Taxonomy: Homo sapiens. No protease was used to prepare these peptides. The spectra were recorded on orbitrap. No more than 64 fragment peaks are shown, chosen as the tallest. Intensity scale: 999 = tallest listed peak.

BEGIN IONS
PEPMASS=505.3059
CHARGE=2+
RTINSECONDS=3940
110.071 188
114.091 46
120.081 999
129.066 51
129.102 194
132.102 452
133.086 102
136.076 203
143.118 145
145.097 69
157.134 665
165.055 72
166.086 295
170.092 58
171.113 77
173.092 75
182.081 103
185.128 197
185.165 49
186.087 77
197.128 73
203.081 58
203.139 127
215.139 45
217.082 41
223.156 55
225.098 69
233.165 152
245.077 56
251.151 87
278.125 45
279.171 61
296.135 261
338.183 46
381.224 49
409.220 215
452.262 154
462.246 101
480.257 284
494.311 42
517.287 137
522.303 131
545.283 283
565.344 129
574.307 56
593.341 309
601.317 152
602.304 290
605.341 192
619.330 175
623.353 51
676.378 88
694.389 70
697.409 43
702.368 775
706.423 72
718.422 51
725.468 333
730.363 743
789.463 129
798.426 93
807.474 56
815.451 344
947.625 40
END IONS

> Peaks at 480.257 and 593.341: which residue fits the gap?
Between the peaks lies a gap of 113.084, matching leucine or isoleucine (L/I), for which the residue mass is 113.084.

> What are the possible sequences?
- ALASHILTAL, probability 0.99

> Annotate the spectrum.
y1+ at 132.102, y2+ at 203.139, b2+ at 185.128, b5+ at 480.257, b6+ at 593.341, b7+ at 706.423, b8+ at 807.474, y1-H2O+ at 114.091, b5-H2O+ at 462.246, b8-H2O+ at 789.463, a2+ at 157.134, a5+ at 452.262, a6+ at 565.344, int(ASH-H2O) at 278.125, int(ASH) at 296.135, int(SHI) at 338.183, int(LASH) at 409.220, immonium H at 110.071

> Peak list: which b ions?
b2, b5, b6, b7 and b8.

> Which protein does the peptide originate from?
DNA fragmentation factor subunit alpha (DFFA, O00273), residues 236 to 245.